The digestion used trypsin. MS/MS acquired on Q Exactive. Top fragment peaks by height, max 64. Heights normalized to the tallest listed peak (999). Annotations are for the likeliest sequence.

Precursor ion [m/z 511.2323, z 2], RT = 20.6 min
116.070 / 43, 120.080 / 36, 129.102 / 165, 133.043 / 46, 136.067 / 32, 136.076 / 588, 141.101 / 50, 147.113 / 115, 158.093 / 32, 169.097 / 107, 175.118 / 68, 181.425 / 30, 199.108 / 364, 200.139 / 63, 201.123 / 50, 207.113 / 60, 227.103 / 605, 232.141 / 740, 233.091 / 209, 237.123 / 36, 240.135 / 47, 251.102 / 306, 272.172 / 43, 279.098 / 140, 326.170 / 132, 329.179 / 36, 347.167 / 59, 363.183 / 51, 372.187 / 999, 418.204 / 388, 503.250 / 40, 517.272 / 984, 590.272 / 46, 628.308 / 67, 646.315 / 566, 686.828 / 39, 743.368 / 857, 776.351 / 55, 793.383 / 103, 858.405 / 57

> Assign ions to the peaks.
  175.118 y1
  232.141 y2
  347.167 y3
  418.204 y4
  517.272 y5
  646.315 y6
  743.368 y7
  372.187 y7^2
  279.098 b2
  158.093 y1-NH3
  628.308 y6-H2O
  363.183 y7-H2O^2
  251.102 a2
  199.108 internal PE-CO
  227.103 internal PE
  326.170 internal PEV
  136.076 imm Y

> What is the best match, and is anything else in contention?
1. YDPEVADGR (99%)